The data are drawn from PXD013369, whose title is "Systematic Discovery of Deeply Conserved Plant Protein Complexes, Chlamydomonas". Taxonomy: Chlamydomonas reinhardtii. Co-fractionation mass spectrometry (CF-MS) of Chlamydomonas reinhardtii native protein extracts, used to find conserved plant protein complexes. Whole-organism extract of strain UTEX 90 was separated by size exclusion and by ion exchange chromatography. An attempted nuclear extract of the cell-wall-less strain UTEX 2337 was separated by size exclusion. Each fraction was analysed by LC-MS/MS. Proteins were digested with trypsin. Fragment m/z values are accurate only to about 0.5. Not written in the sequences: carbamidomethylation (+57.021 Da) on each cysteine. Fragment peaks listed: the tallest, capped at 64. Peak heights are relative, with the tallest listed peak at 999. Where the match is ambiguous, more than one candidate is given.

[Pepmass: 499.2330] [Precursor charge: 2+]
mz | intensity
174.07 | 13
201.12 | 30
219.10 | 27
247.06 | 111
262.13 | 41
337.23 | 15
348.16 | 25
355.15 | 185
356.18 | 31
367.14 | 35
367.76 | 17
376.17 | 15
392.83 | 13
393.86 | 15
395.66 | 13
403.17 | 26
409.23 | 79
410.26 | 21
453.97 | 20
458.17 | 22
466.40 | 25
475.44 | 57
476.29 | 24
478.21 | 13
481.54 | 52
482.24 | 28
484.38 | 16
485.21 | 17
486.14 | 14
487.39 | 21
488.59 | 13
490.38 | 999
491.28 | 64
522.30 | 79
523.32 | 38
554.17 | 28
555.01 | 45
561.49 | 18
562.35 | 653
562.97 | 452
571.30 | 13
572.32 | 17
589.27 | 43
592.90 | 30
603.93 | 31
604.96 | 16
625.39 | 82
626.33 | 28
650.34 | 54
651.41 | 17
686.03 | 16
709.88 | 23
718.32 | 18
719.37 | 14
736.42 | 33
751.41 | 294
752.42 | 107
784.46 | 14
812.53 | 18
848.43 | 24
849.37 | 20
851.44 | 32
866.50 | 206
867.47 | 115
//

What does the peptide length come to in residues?
A total of 8 residues.

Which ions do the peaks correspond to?
y2+ +DK 262.13, y3+ +F 409.23, y4+ +L 522.30, y5+ +Q 650.34, y6+ +T 751.41, y7+ +D 866.50, b2+ +MD 247.06, b3+ +T 348.16, b5+ +QL 589.27, b6+ +F 736.42, b7+ +D 851.44, y7-H2O+ 848.43, b4-H2O+ 458.17, a2+ 219.10, parent-H2O++ 490.38, y3+ M+1 410.26, y5+ M+1 651.41, y6+ M+1 752.42, y7+ M+1 867.47

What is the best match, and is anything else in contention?
MDTQLFDK
Reliability: 0.99

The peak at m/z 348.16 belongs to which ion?
At m/z 348.16 the ion is b3+, which denotes the first 3 residues (MDT), charge 1+.

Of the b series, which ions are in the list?
b2, b3, b5, b6 and b7.

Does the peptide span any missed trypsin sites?
Zero missed sites.